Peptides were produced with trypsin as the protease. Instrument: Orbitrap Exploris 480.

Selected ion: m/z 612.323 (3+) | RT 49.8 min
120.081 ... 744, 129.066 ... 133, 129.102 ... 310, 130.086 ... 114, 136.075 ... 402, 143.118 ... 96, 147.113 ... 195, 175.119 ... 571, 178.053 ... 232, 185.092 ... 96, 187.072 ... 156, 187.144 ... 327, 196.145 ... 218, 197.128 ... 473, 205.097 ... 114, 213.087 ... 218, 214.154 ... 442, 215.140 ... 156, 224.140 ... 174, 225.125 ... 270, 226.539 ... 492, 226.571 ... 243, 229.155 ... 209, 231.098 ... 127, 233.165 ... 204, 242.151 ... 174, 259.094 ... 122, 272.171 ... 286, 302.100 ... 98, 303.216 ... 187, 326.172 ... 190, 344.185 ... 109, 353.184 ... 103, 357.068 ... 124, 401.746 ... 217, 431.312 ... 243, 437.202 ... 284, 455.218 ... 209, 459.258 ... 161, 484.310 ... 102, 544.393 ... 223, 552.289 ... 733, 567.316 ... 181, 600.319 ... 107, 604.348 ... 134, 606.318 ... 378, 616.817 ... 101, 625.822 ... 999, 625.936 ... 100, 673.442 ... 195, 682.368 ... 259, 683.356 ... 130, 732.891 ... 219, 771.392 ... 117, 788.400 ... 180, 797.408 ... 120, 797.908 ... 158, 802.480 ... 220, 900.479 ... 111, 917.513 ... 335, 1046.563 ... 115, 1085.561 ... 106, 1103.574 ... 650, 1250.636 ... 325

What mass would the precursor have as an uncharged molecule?
Take the m/z, subtract 1.00728, multiply what remains by 3, and you get 1833.947 Da.

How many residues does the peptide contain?
Residues: 15.

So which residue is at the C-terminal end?
Arginine, written R.

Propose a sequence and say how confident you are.
QLETLFGEDEEIKKR - 99%

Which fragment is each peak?
175.119 = y1, 303.216 = y2, 431.312 = y3, 544.393 = y4, 673.442 = y5, 802.480 = y6, 401.746 = y6(2+), 917.513 = y7, 459.258 = y7(2+), 1046.563 = y8, 1103.574 = y9, 552.289 = y9(2+), 1250.636 = y10, 625.822 = y10(2+), 682.368 = y11(2+), 732.891 = y12(2+), 797.408 = y13(2+), 242.151 = b2, 900.479 = y7-NH3, 1085.561 = y9-H2O, 616.817 = y10-H2O(2+), 788.400 = y13-H2O(2+), 224.140 = b2-H2O, 225.125 = b2-NH3, 353.184 = b3-H2O, 455.218 = b4-NH3, 567.316 = b5-H2O, 771.392 = b7-H2O, 214.154 = a2, 606.318 = precursor-H2O(3+), 187.072 = int GE, 187.144 = int TL-CO, 197.128 = int TL-H2O, 205.097 = int FG, 213.087 = int ET-H2O, 215.140 = int TL, 231.098 = int ET, 259.094 = int EE, 302.100 = int GED, 326.172 = int LET-H2O, 344.185 = int LET, 120.081 = imm F, 797.908 = y13(2+)+i

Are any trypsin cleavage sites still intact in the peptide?
Yes, 2: after K13 and K14.

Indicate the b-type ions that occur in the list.
b2.

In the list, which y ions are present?
y1, y2, y3, y4, y5, y6, y7, y8, y9, y10, y11, y12 and y13.

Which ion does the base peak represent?
That peak, m/z 625.822, is y10(2+): the last 10 residues (FGEDEEIKKR), charge 2+.